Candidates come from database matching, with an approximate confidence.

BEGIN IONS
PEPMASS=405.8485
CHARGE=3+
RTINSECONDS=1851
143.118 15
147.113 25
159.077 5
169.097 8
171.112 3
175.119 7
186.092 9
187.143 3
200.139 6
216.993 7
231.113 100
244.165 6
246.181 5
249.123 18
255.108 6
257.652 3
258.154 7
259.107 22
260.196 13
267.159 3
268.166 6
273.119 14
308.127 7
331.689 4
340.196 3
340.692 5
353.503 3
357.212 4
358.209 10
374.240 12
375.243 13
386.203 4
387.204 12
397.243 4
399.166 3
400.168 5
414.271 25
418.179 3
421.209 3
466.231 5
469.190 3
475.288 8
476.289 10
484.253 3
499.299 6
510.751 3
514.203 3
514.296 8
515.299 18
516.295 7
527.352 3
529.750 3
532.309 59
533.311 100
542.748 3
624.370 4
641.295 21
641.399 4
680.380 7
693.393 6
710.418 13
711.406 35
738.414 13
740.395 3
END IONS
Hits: {"MPDM(+15.99)HVNMPK": "45%", "MPDMHVNM(+15.99)PK": "40%"}
Protein match: AHNAK nucleoprotein (AHNAK, A0A3Q1NE82); Protein's organism: Bos taurus
Ion assignments (top candidate): 147.113 [y1], 244.165 [y2], 400.168 [parent-NH3^3], 510.751 [y9-CH4SO^2], 542.748 [y9^2]

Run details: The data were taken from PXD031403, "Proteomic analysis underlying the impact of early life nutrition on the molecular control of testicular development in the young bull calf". In terms of species, the sample is from Bos taurus. Testis tissue homogenized, digested with PreOmics iST kit; label-free DDA on Q Exactive HF-X with M-Class UPLC, C18 column, 85 min gradient. Sample details: material: testes parenchyma. Cleavage enzyme: trypsin. For these spectra the fragmentation method was HCD.